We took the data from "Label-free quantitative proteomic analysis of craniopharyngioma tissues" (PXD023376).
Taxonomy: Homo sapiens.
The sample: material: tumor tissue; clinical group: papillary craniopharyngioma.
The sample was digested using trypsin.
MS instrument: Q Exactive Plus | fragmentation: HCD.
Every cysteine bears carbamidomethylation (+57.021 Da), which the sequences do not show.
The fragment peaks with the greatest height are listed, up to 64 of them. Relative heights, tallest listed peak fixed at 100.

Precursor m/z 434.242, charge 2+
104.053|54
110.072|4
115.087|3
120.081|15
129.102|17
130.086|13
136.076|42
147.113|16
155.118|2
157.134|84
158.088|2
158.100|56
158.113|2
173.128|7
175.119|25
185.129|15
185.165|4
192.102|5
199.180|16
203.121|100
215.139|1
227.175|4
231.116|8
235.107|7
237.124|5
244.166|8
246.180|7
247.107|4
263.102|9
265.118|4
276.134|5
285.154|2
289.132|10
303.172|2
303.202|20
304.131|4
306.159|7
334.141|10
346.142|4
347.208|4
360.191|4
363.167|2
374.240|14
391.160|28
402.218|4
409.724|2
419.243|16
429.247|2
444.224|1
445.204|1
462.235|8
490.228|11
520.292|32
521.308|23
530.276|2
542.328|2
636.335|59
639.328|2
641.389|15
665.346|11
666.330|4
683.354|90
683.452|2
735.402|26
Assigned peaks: 683.354 y5 | 157.134 a2 | 104.053 Imm-M | 136.076 Imm-Y | 520.292 y4 | 175.119 y1 | 419.243 y3 | 185.129 b2 | 665.346 y5-H2O | 289.132 y2-NH3 | 306.159 y2 | 237.124 internal YT-CO | 247.107 internal YT-H2O | 265.118 internal YT | 666.330 y5-NH3 | 402.218 y3-NH3 | 215.139 internal TI
Ranked matches:
#1 AIYTIMR 0.99
PTMs: none; Intensity explained: 42%; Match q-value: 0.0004; Source protein: Unconventional myosin-Ig (MYO1G, B0I1T2); Location: 735-741; Taxon: Homo sapiens
Further peaks fit a co-eluting peptide: MVDFAGVK (2+), giving 147.113 y1 | 231.116 b2 | 246.180 y2 | 303.202 y3 | 346.142 b3 | 374.240 y4 | 521.308 y5 | 636.335 y6 | 735.402 y7